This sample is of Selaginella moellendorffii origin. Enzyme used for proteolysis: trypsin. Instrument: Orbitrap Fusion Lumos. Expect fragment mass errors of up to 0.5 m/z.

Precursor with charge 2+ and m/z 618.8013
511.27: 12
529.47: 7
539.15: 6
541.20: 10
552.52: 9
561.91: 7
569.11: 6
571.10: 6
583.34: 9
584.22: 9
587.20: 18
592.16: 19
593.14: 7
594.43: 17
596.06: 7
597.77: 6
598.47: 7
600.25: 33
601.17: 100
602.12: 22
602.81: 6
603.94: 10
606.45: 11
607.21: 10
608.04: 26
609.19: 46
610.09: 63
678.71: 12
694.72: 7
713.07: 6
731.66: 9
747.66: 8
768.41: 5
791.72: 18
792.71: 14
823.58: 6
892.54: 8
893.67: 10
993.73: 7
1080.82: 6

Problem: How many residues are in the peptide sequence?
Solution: 12 residues.

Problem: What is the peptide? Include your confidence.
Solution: {"GVSTTLDGEETK": "near certain, 98%"}

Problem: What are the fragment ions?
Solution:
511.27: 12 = none
529.47: 7 = none
539.15: 6 = none
541.20: 10 = y10++
552.52: 9 = none
561.91: 7 = none
569.11: 6 = none
571.10: 6 = none
583.34: 9 = none
584.22: 9 = none
587.20: 18 = none
592.16: 19 = none
593.14: 7 = none
594.43: 17 = none
596.06: 7 = none
597.77: 6 = none
598.47: 7 = none
600.25: 33 = none
601.17: 100 = none
602.12: 22 = none
602.81: 6 = none
603.94: 10 = none
606.45: 11 = none
607.21: 10 = none
608.04: 26 = none
609.19: 46 = none
610.09: 63 = precursor-H2O++
678.71: 12 = y6+
694.72: 7 = none
713.07: 6 = none
731.66: 9 = b8+
747.66: 8 = none
768.41: 5 = none
791.72: 18 = y7+
792.71: 14 = none
823.58: 6 = none
892.54: 8 = y8+
893.67: 10 = none
993.73: 7 = y9+
1080.82: 6 = y10+

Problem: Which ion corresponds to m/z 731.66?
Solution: Identity of m/z 731.66: b8+ - the first 8 residues (GVSTTLDG), charge 1+.

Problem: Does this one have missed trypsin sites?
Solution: No missed sites.

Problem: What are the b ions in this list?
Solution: b8.

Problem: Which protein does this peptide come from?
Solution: SIT4 phosphatase-associated family protein (SELMODRAFT_269871, D8T8I5), residues 692 to 703; it is shared, with other genes numbering 1.